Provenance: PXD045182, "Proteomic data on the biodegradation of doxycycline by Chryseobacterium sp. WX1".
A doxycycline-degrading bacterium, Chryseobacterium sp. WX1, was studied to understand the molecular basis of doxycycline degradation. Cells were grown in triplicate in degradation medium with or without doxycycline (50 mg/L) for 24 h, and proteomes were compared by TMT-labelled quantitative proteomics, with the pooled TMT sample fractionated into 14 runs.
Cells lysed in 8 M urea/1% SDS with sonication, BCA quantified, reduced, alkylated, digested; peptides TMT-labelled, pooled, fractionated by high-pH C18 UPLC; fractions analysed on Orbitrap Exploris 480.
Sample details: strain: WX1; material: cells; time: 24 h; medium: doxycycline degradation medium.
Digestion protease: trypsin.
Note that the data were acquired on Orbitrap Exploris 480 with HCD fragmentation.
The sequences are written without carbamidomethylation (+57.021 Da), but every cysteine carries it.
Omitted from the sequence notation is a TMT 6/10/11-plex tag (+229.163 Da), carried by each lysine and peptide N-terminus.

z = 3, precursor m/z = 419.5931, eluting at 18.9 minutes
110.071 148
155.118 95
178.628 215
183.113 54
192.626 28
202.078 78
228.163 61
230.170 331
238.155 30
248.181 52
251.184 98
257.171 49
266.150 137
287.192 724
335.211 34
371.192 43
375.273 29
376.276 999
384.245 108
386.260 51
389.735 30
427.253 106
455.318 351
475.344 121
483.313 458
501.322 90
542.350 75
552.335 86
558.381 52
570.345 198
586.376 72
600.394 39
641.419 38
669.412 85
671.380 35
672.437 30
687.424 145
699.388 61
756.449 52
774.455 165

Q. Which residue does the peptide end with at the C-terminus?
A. Lysine, written K.

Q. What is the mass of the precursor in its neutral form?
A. 1255.757 Da, which is the difference m/z − 1.00728 multiplied by 3.

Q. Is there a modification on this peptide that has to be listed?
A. Yes, namely dehydration on T6.

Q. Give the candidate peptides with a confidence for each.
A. GPVSET[-18.0106]VK
Chance of being right: 0.90

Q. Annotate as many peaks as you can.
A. 155.12 is internal T[-18.0106]V-CO, 183.11 is internal T[-18.0106]V, 230.17 is intact tag, 287.19 is b1, 335.21 is y4-H2O²⁺, 376.28 is y1, 384.25 is b2, 455.32 is a3, 475.34 is y2, 483.31 is b3, 542.35 is a4, 552.34 is b4-H2O, 558.38 is y3, 570.35 is b4, 669.41 is y4-H2O, 687.42 is y4, 699.39 is b5, 756.45 is y5-H2O, 774.46 is y5

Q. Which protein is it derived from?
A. GMP reductase (guaC, A0AAD0YX90, Chryseobacterium indologenes), residues 299 to 306.

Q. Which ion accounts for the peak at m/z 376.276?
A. Ion y1 is the peak at m/z 376.276: the last residue (K), charge 1+.

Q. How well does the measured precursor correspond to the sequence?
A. A theoretical m/z of 419.5920 puts the error at +2.6 ppm.

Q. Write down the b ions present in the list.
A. b1, b2, b3, b4 and b5.